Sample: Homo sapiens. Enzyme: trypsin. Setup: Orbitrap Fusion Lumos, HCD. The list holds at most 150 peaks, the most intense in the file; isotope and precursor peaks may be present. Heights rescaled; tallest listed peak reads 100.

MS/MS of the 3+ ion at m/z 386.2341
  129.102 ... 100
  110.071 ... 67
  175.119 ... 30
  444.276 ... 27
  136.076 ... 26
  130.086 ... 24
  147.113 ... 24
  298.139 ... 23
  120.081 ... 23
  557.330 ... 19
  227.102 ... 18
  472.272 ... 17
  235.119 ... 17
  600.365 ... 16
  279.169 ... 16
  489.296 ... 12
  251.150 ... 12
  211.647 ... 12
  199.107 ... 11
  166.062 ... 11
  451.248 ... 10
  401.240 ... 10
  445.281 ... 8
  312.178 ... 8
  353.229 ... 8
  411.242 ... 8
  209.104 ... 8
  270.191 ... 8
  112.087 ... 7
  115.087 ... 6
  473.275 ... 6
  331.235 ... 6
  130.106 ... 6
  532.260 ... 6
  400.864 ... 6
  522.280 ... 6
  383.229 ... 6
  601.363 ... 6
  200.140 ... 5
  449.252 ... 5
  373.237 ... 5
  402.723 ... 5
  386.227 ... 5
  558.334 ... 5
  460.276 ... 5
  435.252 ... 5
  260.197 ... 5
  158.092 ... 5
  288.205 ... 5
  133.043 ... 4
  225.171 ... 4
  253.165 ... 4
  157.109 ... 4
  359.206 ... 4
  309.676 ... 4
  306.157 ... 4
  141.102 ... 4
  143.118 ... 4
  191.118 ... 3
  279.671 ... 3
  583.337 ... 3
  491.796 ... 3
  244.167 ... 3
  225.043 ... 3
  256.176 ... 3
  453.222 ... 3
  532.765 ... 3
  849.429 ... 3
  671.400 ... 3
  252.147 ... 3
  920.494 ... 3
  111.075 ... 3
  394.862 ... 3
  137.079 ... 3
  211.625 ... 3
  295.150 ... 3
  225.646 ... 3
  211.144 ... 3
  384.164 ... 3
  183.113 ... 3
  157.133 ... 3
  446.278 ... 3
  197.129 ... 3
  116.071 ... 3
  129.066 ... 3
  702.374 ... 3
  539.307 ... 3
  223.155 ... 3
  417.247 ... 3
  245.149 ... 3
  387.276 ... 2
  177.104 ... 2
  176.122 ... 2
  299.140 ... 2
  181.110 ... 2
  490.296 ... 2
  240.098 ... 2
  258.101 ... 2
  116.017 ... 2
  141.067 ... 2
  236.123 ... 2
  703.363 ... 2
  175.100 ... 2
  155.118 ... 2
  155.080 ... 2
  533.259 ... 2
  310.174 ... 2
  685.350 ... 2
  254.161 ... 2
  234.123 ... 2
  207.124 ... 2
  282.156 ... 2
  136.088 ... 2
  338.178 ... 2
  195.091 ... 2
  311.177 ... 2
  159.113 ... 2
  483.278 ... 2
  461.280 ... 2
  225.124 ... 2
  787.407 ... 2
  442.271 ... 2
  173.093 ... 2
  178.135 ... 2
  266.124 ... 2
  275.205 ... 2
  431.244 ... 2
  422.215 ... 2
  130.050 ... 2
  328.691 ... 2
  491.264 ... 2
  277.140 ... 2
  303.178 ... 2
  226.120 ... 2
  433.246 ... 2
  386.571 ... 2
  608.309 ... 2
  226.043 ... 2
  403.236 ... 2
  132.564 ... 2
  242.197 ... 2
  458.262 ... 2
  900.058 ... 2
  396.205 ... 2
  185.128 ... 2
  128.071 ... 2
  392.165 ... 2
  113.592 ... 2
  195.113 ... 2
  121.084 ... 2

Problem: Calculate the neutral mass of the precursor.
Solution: 1155.680 Da. Working: subtract the proton mass 1.00728 from the m/z, then multiply by 3.

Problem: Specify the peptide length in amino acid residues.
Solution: 10 residues in total.

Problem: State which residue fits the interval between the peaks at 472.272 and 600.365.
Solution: Spacing 128.093 -> lysine (K), residue mass 128.095.

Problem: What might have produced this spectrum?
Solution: RLMAKPEALK
Estimated probability: 99%

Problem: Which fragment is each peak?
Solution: 147.11 -> y1; 260.20 -> y2; 331.24 -> y3; 460.28 -> y4; 557.33 -> y5; 279.17 -> y5++; 270.19 -> b2; 472.27 -> b4; 600.37 -> b5; 449.25 -> b8++; 129.10 -> y1-H2O; 130.09 -> y1-NH3; 442.27 -> y4-H2O; 435.25 -> y8-H2O++; 491.80 -> y9-H2O++; 253.17 -> b2-NH3; 583.34 -> b5-NH3; 242.20 -> a2; 373.24 -> a3; 444.28 -> a4; 298.14 -> int PEA; 112.09 -> Imm-R-NH3; 130.11 -> y1-H2O isotope; 279.67 -> y5++ isotope; 299.14 -> int PEA isotope; 445.28 -> a4 isotope; 461.28 -> y4 isotope; 473.28 -> b4 isotope; 558.33 -> y5 isotope; 601.36 -> b5 isotope

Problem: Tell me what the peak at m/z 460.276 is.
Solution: The signal at m/z 460.276 corresponds to y4, namely the last 4 residues (EALK), charge 1+.